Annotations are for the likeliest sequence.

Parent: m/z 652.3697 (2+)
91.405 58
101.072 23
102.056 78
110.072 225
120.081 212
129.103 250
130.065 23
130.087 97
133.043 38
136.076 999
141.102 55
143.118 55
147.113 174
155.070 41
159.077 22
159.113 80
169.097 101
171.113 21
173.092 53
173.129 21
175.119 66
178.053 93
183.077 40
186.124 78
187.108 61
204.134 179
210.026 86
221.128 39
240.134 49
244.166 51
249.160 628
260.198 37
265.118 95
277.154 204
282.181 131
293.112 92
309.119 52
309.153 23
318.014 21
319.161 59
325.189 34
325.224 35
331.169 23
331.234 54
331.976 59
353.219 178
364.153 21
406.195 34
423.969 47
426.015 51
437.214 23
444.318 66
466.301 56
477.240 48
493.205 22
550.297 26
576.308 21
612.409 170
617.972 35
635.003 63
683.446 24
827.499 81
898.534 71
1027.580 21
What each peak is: y1 +K (147.113); y2 +I (260.198); y3 +A (331.234); y4 +L (444.318); y6 +PA (612.409); y7 +A (683.446); y9 +GS (827.499); y10 +A (898.534); y11 +E (1027.580); b2 +LY (277.154); b3 +E (406.195); y1-H2O (129.103); y1-NH3 (130.087); a2 (249.160); int AP-CO (141.102); int SA (159.077); int AP (169.097); int APA (240.134); int YE-CO (265.118); int PAL (282.181); int YE (293.112); int APAL (353.219); int YEA (364.153); int PALAI (466.301); Imm-E (102.056); Imm-Y (136.076)
Interpretation: LYEAGSAPALAIK - secure
Molecular formula: C60H98N14O18 | Monoisotopic mass: 1302.7184 Da | Precursor error: +5.0 ppm | Explained intensity: 63% | Cleavages seen: 9 of 12 | Precursor neutral mass: 1302.725 Da | Order not shown by the fragments: L1-Y2, G5-S6, P8-A9

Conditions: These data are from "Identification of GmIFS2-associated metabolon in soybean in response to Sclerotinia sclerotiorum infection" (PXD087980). The material is from Glycine max. The study looks for proteins that associate with soybean isoflavone synthase 2 (GmIFS2) in stems infected with Sclerotinia sclerotiorum, to characterise the isoflavonoid metabolon linked to glyceollin biosynthesis. GmIFS2-YFP transgenic plants were pulled down with anti-GFP beads and compared with wild-type extracts spiked with recombinant YFP, with three biological replicates per group. Conditions of this sample: strain: Williams 82; material: stem; genotype: GmIFS2-YFP transgenic; treatment: Sclerotinia sclerotiorum infection; extract: anti-GFP co-immunoprecipitation. Proteolysis was carried out with trypsin. Spectra were acquired on Q Exactive.